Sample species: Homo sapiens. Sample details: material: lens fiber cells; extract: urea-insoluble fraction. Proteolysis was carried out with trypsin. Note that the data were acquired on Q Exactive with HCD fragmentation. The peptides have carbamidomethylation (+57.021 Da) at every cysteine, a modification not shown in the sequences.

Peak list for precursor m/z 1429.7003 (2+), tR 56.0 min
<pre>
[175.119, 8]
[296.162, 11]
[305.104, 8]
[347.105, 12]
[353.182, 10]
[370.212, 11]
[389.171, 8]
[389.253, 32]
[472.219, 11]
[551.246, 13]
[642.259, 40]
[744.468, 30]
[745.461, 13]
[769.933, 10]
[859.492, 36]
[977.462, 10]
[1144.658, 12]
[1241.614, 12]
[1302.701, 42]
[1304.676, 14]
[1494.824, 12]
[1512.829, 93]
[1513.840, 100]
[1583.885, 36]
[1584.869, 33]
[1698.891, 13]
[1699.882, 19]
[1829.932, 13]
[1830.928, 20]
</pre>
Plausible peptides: {"QLAGCELEQMDAPIGTGLDDILETIR": "very likely, 90%"}
Calculated mass: 2857.3838 Da | Bond coverage: 10 of 25 | Neutral mass: 2857.386 Da | Residues whose order the peaks leave open: Q1-G4, C5-Q9, P13-I14, G15-D19, I21-E23, T24-I25
Identified fragments: 175.119 (y(1)) | 296.162 (b(3)-NH3) | 347.105 (GCE internal) | 353.182 (b(4)-NH3) | 370.212 (b(4)) | 389.253 (y(3)) | 642.259 (b(6)-NH3) | 744.468 (y(6)) | 859.492 (y(7)) | 1302.701 (y(12)) | 1494.824 (y(14)-H2O) | 1512.829 (y(14)) | 1513.840 (y(14) isotope) | 1583.885 (y(15)) | 1698.891 (y(16)) | 1699.882 (y(16) isotope) | 1829.932 (y(17)) | 1830.928 (y(17) isotope)